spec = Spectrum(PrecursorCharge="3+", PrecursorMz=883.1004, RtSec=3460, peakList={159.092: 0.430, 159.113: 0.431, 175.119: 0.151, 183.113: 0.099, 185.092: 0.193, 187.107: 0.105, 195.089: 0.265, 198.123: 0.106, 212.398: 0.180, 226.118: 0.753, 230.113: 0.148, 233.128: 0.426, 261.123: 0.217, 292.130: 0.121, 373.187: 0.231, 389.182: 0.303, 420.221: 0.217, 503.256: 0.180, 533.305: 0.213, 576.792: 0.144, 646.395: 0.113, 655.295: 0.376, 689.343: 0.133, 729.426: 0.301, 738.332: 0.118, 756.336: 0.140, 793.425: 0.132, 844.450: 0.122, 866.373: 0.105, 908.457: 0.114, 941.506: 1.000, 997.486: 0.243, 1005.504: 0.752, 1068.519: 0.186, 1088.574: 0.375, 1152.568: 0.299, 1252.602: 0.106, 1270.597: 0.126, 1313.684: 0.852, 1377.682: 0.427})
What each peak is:
- 175.119: y1 +R
- 420.221: y4 +SAS
- 533.305: y5 +L
- 646.395: y6 +I
- 793.425: y7 +M(ox)
- 908.457: y8 +D
- 1005.504: y9 +P
- 503.256: y9^2
- 1152.568: y10 +F
- 576.792: y10^2
- 1377.682: y12 +PQ
- 689.343: y12^2
- 195.089: b2 +GH
- 655.295: b6
- 756.336: b7 +T
- 997.486: b9 +QI
- 1068.519: b10 +A
- 1270.597: b12 +TT
- 729.426: y7-CH4SO
- 844.450: y8-CH4SO
- 941.506: y9-CH4SO
- 1088.574: y10-CH4SO
- 1313.684: y12-CH4SO
- 738.332: b7-H2O
- 1252.602: b12-H2O
- 198.123: internal PQ-CO
- 226.118: internal PQ
- 230.113: internal TQ
- 373.187: internal PQF
- 159.092: imm. W
Rank 1: GHNGW(kyn)VTQIATTPQFPDM(ox)ILSASR, 85% / another sequence or form, 15%
Formula: C115H179N33O37S; Calculated mass: 2646.2860 Da; Backbone bonds with an ion: 14 of 23; Neutral mass: 2646.279 Da; Order not shown by the fragments: G1-H2, N3-V6, Q8-I9, P13-Q14, S21-S23

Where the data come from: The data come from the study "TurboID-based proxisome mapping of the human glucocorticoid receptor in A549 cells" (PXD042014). Taxonomy: Homo sapiens. The sample: strain: A549; material: cells; extract: streptavidin pull-down of biotinylated proteins. Digestion was done with trypsin. Peptides were fragmented with HCD and the spectra were recorded on Q Exactive HF.